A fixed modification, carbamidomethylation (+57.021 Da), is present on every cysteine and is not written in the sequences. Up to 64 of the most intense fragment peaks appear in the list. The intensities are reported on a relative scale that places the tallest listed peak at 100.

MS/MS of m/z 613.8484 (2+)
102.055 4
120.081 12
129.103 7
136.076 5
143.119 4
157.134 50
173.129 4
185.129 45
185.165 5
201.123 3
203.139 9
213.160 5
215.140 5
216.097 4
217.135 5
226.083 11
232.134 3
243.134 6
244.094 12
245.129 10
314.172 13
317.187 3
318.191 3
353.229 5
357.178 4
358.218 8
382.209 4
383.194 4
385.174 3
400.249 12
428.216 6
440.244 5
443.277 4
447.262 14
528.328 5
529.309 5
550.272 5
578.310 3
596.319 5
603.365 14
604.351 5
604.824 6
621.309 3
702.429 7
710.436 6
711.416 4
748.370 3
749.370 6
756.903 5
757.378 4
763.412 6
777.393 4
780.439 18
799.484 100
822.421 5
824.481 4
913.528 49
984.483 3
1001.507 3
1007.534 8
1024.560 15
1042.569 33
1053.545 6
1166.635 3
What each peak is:
799.484	y7
157.134	a2
913.528	y8
185.129	b2
1042.569	y9
780.439	b7
1024.560	b9
447.262	y4
603.365	y5
314.172	b3
244.094	int(EN)
400.249	y7²⁺
120.081	imm F
226.083	int(EN-H2O)
245.129	int(PF)
203.139	y2
1007.534	b9-NH3
702.429	y6
428.216	b4
243.134	int(LE)
710.436	int(PVRPFL)
763.412	b7-NH3
217.135	int(PF-CO)
215.140	int(LE-CO)
353.229	int(PVR)
382.209	b7-NH3²⁺
102.055	imm E
216.097	int(EN-CO)
357.178	int(LEN)
Potential peptides:
- ALENPVRPFLA	0.99
Mods: none | Chemical formula: C57H91N15O15 | Precursor mass error: +0.3 ppm | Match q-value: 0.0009 | Protein: Phosphoglycerate kinase 2 (PGK2, P07205) | Organism: Homo sapiens | Observed mass: 1225.682 Da | Peptide ends: one end was not made by the enzyme | Order taken from the database: A1-L2, P8-F9, L10-A11

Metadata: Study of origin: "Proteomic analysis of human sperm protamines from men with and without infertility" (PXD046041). Sampled organism(s): Homo sapiens. Conditions of this sample: material: sperm; extract: acid-extracted protamines, gel bands of protamine 1 and 2. The digesting enzyme was trypsin. Mass spectrometer: Orbitrap Fusion Lumos.